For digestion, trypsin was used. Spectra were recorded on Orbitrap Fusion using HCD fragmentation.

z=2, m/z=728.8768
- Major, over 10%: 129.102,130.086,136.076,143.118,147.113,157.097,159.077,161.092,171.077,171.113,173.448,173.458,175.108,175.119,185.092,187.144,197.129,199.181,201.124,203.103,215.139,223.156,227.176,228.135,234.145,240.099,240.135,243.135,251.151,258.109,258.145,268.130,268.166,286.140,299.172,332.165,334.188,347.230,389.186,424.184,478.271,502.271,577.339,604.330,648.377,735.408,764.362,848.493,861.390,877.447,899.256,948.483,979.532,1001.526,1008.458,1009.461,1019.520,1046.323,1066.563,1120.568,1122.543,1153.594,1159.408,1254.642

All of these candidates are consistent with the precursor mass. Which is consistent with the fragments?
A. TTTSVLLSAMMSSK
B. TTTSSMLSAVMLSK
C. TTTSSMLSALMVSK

Answer: B
The b and y ions that match come to 6 for A, 13 for B and 11 for C.

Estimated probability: 0.99
Peaks accounted for: 129.102 y1-H2O+; 130.086 y1-NH3+; 143.118 internal AV-CO; 147.113 y1+; 159.077 internal SA; 171.113 internal AV; 175.108 a2+; 185.092 b2-H2O+; 201.124 internal LS; 203.103 b2+; 234.145 y2+; 240.135 internal SAV-H2O; 258.145 internal SAV; 286.140 b3-H2O+; 332.165 internal SML; 347.230 y3+; 389.186 internal SAVM; 478.271 y4+; 577.339 y5+; 648.377 y6+; 735.408 y7+; 848.493 y8+; 979.532 y9+; 1066.563 y10+; 1153.594 y11+; 1254.642 y12+